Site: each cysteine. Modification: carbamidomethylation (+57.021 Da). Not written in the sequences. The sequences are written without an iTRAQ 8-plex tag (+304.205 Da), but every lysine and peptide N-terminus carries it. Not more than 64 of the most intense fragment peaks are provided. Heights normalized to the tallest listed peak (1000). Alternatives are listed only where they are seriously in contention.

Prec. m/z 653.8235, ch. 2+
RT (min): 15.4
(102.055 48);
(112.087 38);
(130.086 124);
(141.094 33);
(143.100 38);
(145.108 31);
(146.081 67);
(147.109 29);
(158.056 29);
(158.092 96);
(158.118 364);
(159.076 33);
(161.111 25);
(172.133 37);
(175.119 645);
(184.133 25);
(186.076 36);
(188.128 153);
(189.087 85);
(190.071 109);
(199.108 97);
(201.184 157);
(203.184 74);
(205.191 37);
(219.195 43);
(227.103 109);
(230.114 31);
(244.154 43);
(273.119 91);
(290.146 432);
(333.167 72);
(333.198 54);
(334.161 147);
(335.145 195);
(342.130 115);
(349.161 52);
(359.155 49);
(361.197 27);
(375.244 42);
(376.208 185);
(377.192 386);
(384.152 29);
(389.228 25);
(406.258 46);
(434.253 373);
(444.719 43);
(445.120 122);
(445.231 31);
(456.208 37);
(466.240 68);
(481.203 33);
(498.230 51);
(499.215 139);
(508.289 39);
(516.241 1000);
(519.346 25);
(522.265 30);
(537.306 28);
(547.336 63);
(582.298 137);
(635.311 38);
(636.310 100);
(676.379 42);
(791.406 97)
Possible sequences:
* EIEDPEDR (0.99)
Modified residues: only the fixed ones
Monoisotopic mass: 1305.6355 Da
Mass error: -2.4 ppm
Backbone bonds with an ion: 6 of 7
Source protein: Calnexin (Canx, P35565)
Position in protein: 276-283
Precursor neutral mass: 1305.632 Da
Residues the ladder does not order: P5-E6
Peak labels:
- imm(E), 102.055
- imm(R-NH3), 112.087
- y_1-NH3+, 158.092
- y_1+, 175.119
- int(PE-CO), 199.108
- int(PE), 227.103
- y_2-NH3+, 273.119
- y_2+, 290.146
- int(EDP), 342.130
- a_1+, 406.258
- b_1+, 434.253
- y_4-H2O+, 498.230
- y_4-NH3+, 499.215
- y_4+, 516.241
- a_2+, 519.346
- b_2+, 547.336
- b_3+, 676.379
- b_4+, 791.406

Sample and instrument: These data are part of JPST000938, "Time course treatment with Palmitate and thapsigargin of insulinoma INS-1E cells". organism=Rattus rattus. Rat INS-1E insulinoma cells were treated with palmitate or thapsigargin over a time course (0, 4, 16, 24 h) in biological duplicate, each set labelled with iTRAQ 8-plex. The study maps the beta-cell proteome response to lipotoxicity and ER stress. Conditions of this sample: material: INS-1E insulinoma cells; strain: INS-1E. Proteolytic enzyme: trypsin. Spectra were acquired by HCD fragmentation; the instrument was LTQ Orbitrap Velos.